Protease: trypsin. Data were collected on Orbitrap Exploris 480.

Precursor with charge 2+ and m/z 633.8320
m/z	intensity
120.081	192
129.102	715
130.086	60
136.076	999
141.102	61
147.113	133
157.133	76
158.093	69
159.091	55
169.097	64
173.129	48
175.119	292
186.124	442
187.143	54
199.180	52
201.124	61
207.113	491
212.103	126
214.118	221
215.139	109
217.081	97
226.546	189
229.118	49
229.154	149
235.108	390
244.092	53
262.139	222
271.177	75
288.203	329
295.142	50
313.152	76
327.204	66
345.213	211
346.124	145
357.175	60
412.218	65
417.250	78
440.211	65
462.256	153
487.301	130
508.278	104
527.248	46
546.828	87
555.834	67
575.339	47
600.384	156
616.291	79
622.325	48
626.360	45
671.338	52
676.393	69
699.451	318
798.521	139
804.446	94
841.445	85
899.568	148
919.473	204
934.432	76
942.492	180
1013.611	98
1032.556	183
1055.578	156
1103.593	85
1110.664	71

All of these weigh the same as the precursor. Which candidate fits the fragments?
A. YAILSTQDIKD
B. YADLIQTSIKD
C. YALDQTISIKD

C (YALDQTISIKD). Ion matches (b and y): 5 for A, 6 for B and 9 for C.

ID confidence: firm, 99%
Fragment annotation:
262.139: y2
462.256: y4
575.339: y5
676.393: y6
804.446: y7
919.473: y8
1032.556: y9
1103.593: y10
235.108: b2
207.113: a2
357.175: int LDQ
136.076: immonium Y